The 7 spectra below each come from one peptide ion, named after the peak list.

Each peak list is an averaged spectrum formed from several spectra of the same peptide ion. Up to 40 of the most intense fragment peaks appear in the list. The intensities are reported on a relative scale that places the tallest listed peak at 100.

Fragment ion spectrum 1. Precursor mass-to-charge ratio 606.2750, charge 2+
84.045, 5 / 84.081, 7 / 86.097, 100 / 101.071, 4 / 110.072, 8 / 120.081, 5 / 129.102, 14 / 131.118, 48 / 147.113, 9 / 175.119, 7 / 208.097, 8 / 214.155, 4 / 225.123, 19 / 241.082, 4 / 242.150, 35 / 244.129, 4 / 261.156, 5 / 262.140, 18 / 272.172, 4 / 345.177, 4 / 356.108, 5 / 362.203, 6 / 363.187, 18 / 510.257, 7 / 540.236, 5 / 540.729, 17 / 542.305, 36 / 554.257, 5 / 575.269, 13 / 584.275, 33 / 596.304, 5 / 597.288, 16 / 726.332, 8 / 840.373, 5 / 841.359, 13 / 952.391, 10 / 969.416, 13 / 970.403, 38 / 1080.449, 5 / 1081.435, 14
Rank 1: LQEDESFTN[Deamidated]K (99%)
PTMs: deamidation on N9 | Chemical formula: C51H78N12O22 | Explained intensity: 64% | Source protein: Cysteine synthase A (cysK, P0ABK5)
Assigned peaks:
147.113	y(1) +K
262.140	y(2) +N[Deamidated]
363.187	y(3) +T
510.257	y(4) +F
597.288	y(5) +S
726.332	y(6) +E
841.359	y(7) +D
970.403	y(8) +E
242.150	b(2) +LQ
129.102	y(1)-H2O
244.129	y(2)-H2O
345.177	y(3)-H2O
952.391	y(8)-H2O
1080.449	y(9)-H2O
1081.435	y(9)-NH3
540.729	y(9)-H2O^2
225.123	b(2)-NH3
214.155	a(2)
84.045	imm. E-H2O
84.081	imm. K-NH3
86.097	imm. L/I
101.071	imm. Q
120.081	imm. F

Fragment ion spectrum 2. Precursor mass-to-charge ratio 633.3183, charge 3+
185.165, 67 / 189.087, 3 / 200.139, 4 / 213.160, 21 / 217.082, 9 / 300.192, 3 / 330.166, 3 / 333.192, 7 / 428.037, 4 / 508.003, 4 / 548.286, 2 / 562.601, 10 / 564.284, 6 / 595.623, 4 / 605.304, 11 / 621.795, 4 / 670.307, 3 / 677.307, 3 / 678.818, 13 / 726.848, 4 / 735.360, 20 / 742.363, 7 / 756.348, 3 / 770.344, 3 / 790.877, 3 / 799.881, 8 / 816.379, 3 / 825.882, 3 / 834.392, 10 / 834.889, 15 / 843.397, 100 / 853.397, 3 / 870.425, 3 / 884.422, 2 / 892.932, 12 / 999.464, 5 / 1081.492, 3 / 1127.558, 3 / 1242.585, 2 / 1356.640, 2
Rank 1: LVSELNDKEQHGSQWK (99%)
PTMs: none | Chemical formula: C82H128N24O28 | Explained intensity: 92% | Source protein: DNA gyrase subunit B (gyrB, P0AES6)
Assigned peaks:
333.192	y(2) +WK
548.286	y(4) +SQ
605.304	y(5) +G
742.363	y(6) +H
870.425	y(7) +Q
999.464	y(8) +E
1127.558	y(9) +K
564.284	y(9)^2
1242.585	y(10) +D
621.795	y(10)^2
1356.640	y(11) +N
678.818	y(11)^2
735.360	y(12)^2 +L
799.881	y(13)^2 +E
843.397	y(14)^2 +S
562.601	y(14)^3
892.932	y(15)^2 +V
595.623	y(15)^3
213.160	b(2) +LV
300.192	b(3) +S
853.397	y(7)-NH3
670.307	y(11)-NH3^2
726.848	y(12)-NH3^2
790.877	y(13)-H2O^2
834.392	y(14)-H2O^2
834.889	y(14)-NH3^2
884.422	y(15)-NH3^2
185.165	a(2)
189.087	internal-SE-CO
217.082	internal-SE
330.166	internal-SEL

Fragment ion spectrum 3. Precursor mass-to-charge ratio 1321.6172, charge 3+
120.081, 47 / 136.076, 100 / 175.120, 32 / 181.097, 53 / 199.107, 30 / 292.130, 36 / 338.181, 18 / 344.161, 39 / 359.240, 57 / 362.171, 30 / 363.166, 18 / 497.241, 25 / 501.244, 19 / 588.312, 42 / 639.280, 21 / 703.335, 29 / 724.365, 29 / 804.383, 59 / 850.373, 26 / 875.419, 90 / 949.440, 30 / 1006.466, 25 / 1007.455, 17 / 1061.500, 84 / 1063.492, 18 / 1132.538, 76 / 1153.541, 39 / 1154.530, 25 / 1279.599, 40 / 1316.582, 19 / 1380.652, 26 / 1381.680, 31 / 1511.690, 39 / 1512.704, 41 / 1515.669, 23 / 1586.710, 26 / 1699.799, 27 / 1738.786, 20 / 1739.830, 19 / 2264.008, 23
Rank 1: LSHYFSDVGFYQ[Deamidated]AAIPTYYGGIMTFAWATDNDALR (99%)
PTMs: deamidation on Q12 | Chemical formula: C185H256N42O54S | Explained intensity: 81% | Source protein: Polyamine aminopropyltransferase (speE, P09158)
Assigned peaks:
175.120	y(1) +R
359.240	y(3) +AL
588.312	y(5) +ND
703.335	y(6) +D
804.383	y(7) +T
875.419	y(8) +A
1061.500	y(9) +W
1132.538	y(10) +A
1279.599	y(11) +F
1380.652	y(12) +T
1511.690	y(13) +M
338.181	b(3) +LSH
501.244	b(4) +Y
850.373	b(7) +FSD
949.440	b(8) +V
1006.466	b(9) +G
1153.541	b(10) +F
1316.582	b(11) +Y
2264.008	b(20)-H2O
181.097	internal-PT-H2O
199.107	internal-PT
344.161	internal-PTY-H2O
362.171	internal-PTY
639.280	internal-PTYYGG
120.081	imm. F
136.076	imm. Y
1007.455	b(9) M+1
1154.530	b(10) M+1
1512.704	y(13) M+1

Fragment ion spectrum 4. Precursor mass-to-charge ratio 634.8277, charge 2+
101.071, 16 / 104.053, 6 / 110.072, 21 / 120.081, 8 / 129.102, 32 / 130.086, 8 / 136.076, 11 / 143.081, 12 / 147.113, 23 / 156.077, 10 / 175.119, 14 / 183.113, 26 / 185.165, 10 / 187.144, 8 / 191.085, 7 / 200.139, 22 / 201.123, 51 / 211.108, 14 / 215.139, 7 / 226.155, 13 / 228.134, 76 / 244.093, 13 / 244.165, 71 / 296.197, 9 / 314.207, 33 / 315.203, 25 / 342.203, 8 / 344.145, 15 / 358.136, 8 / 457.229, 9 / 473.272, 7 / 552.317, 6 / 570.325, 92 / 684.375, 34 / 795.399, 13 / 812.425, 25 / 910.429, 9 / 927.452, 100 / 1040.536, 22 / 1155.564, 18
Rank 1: LN[Deamidated]IDQNPGTAPK (99%)
PTMs: deamidation on N2 | Chemical formula: C54H89N15O20 | Explained intensity: 69% | Source protein: Thioredoxin 1 (trxA, P0AA25)
Assigned peaks:
147.113	y(1) +K
244.165	y(2) +P
315.203	y(3) +A
473.272	y(5) +GT
570.325	y(6) +P
812.425	y(8) +QN
927.452	y(9) +D
1040.536	y(10) +I
1155.564	y(11) +N[Deamidated]
342.203	b(3) +LN[Deamidated]I
457.229	b(4) +D
129.102	y(1)-H2O
130.086	y(1)-NH3
226.155	y(2)-H2O
552.317	y(6)-H2O
795.399	y(8)-NH3
910.429	y(9)-NH3
211.108	b(2)-H2O
201.123	a(2)
314.207	a(3)
244.093	internal-DQ
344.145	internal-N[Deamidated]ID
358.136	internal-DQN
101.071	imm. Q

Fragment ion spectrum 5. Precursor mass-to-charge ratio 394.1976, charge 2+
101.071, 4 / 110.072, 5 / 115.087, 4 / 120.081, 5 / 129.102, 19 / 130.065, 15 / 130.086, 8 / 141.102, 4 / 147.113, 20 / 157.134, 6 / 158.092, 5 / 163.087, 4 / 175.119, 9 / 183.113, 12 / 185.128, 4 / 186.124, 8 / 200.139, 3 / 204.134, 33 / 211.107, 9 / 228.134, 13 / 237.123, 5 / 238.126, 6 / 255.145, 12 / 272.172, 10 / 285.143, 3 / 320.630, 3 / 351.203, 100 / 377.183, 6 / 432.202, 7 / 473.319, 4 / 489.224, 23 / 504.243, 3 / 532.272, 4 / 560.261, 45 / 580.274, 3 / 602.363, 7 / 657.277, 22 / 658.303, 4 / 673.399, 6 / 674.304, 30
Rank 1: LNAGC[Carbamidomethyl]PR (99%)
PTMs: carbamidomethylation on C5 | Chemical formula: C31H54N12O10S | Explained intensity: 38% | Source protein: Protein MalY (malY, P23256)
Assigned peaks:
175.119	y(1) +R
272.172	y(2) +P
432.202	y(3) +C[Carbamidomethyl]
489.224	y(4) +G
560.261	y(5) +A
674.304	y(6) +N
228.134	b(2) +LN
158.092	y(1)-NH3
255.145	y(2)-NH3
657.277	y(6)-NH3
211.107	b(2)-NH3
200.139	a(2)

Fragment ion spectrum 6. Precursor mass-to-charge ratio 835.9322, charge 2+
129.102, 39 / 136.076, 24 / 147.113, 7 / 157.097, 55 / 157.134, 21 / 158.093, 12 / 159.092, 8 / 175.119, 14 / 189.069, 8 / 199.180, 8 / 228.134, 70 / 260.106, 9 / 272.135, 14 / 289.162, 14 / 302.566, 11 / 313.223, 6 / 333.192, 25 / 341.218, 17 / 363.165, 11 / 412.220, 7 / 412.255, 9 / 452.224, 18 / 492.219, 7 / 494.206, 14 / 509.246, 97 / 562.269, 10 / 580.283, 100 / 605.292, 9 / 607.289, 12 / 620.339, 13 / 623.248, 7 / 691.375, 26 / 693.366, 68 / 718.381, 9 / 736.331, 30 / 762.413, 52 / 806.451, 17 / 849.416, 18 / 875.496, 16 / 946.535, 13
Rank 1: M[Oxidation]GAYAIELLLAGYGGR (99%)
PTMs: oxidation on M1 | Chemical formula: C75H119N19O22S | Explained intensity: 49%
Assigned peaks:
175.119	y(1) +R
289.162	y(3) +GG
452.224	y(4) +Y
509.246	y(5) +G
580.283	y(6) +A
693.366	y(7) +L
806.451	y(8) +L
762.413	y(15)^2
158.093	y(1)-NH3
272.135	y(3)-NH3
492.219	y(5)-NH3
363.165	internal-GAYA
136.076	imm. Y

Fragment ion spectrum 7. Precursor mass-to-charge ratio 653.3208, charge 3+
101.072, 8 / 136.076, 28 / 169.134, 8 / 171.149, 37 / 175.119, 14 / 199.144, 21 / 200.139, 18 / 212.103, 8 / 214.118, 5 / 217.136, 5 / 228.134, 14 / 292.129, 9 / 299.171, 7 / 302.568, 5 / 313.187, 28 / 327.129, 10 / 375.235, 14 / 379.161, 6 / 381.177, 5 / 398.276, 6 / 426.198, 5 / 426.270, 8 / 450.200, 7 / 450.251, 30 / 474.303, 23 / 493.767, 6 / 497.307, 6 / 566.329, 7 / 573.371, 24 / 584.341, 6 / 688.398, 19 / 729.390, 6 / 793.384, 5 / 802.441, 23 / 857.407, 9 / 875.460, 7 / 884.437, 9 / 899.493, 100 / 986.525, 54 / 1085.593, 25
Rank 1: LMQSMRPGSMMAVYLSR (90%)
PTMs: none | Chemical formula: C82H140N24O23S4 | Explained intensity: 14%
Assigned peaks:
175.119	y(1) +R
375.235	y(3) +LS
793.384	y(14)^2
857.407	y(15)^2 +Q
884.437	b(8)-NH3
217.136	a(2)
101.072	imm. Q
136.076	imm. Y

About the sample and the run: Organism: Escherichia coli. Fragmentation by HCD.